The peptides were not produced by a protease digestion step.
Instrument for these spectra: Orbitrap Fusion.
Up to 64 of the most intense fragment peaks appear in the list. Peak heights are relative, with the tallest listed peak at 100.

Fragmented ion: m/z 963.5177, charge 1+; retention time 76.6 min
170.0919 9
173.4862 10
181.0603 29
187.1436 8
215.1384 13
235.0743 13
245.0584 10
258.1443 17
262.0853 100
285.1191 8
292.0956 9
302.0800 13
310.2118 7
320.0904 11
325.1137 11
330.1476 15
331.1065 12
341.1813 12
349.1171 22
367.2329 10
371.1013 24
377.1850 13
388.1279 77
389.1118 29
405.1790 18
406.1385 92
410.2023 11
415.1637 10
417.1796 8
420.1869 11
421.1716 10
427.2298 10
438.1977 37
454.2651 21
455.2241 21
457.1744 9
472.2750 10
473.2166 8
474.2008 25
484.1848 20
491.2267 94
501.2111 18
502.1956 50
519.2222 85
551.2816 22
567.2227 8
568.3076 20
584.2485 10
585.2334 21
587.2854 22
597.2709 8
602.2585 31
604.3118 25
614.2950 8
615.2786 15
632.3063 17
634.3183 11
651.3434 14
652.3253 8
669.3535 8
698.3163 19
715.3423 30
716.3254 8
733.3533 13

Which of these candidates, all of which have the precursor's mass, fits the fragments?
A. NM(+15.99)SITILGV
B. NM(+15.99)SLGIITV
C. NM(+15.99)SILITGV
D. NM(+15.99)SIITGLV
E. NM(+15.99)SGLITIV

E. b and y ions matched in the spectrum: 2 for A, 4 for B, 2 for C, 3 for D and 6 for E.

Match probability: 99%
Assignments: 262.09 b2 +NM(+15.99) | 349.12 b3 +S | 406.14 b4 +G | 519.22 b5 +L | 632.31 b6 +I | 733.35 b7 +T | 285.12 b3-CH4SO | 388.13 b4-H2O | 389.11 b4-NH3 | 455.22 b5-CH4SO | 501.21 b5-H2O | 502.20 b5-NH3 | 568.31 b6-CH4SO | 614.30 b6-H2O | 615.28 b6-NH3 | 669.35 b7-CH4SO | 715.34 b7-H2O | 716.33 b7-NH3 | 491.23 a5 | 604.31 a6 | 187.14 internal-IT-CO | 215.14 internal-IT | 235.07 internal-M(+15.99)S | 258.14 internal-SGL | 292.10 internal-M(+15.99)SG | 405.18 internal-M(+15.99)SGL